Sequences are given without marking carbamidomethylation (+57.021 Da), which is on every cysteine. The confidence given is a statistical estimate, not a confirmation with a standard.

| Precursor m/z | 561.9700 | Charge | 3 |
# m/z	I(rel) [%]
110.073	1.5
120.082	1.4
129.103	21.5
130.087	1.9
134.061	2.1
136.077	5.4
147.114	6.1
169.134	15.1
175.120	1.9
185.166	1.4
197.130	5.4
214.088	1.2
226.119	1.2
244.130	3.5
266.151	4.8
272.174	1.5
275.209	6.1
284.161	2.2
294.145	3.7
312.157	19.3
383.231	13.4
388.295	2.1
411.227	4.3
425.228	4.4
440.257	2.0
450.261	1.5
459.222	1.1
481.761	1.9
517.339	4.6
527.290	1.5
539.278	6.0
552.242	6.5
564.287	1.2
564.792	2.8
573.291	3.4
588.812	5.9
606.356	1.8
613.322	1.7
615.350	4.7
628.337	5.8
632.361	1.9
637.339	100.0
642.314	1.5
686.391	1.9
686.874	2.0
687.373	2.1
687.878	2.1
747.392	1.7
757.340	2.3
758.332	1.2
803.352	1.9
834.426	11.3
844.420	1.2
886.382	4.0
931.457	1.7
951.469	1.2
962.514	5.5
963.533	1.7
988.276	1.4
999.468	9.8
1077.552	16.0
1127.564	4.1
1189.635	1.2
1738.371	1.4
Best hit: [Gln->pyro-Glu]-QSLVPVDKSDDELKK
Reliability: high
Calculated mass: 1682.8727 Da
Precursor error: +9.2 ppm
Share of listed intensity explained: 75%
Bond coverage: 12 of 14
Source protein: FAST kinase domain-containing protein 2, mitochondrial (FASTKD2, Q9NYY8)
Protein positions: 118-132
Species: Homo sapiens
Residues whose order the peaks leave open: Q1-L3
Peak assignments:
y1	147.11
y2	275.21
y3	388.30
y4	517.34
y5	632.36
y6	747.39
y7	834.43
y8	962.51
y8++	481.76
y9	1077.55
y9++	539.28
y10++	588.81
y11++	637.34
y12++	686.87
b3	312.16
b4	411.23
y1-H2O	129.10
y1-NH3	130.09
y11-H2O++	628.34
b3-H2O	294.15
a3	284.16
a4	383.23
VP-CO internal	169.13
VP internal	197.13
DK internal	244.13
PVDKSD internal	642.31
y12++ isotope	687.37
y12++ 2nd isotope	687.88

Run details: This sample is of Homo sapiens origin. The peptides come from proteins digested with trypsin. Fragmented using HCD.